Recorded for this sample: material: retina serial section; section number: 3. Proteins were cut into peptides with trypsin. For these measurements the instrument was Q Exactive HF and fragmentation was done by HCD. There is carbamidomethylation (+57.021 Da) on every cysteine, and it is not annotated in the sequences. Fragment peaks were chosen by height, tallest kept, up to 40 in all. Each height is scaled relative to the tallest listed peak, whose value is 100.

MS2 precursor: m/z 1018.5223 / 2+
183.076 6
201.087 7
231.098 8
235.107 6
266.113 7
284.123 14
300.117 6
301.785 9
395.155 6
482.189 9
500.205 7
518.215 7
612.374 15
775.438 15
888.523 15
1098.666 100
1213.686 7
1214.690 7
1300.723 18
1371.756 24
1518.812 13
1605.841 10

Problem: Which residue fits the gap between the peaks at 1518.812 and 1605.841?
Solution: Spacing 87.029 -> serine (S), residue mass 87.032.

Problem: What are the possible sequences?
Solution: EATESFASDPILYRPVAVA, confident

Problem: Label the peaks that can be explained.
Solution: [(183.076, "b2-H2O+"), (201.087, "b2+"), (231.098, "int(TE)"), (235.107, "int(SF)"), (284.123, "b3-H2O+"), (300.117, "int(SDP)"), (500.205, "b5-H2O+"), (518.215, "b5+"), (612.374, "y6+"), (775.438, "y7+"), (888.523, "y8+"), (1098.666, "y10+"), (1213.686, "y11+"), (1214.690, "y11+ isotope"), (1300.723, "y12+"), (1371.756, "y13+"), (1518.812, "y14+"), (1605.841, "y15+")]

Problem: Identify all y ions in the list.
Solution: y6, y7, y8, y10, y11, y12, y13, y14 and y15.

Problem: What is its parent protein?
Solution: Pyruvate kinase PKM (Pkm, P52480, Mus musculus), residues 93 to 111; the same sequence is also encoded elsewhere (other genes: 2).

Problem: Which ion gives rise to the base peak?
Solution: The identity of the m/z 1098.666 peak is y10+: the last 10 residues (PILYRPVAVA), charge 1+.

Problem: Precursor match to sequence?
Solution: Referenced to the computed m/z of 1018.5204, the error is +1.9 ppm.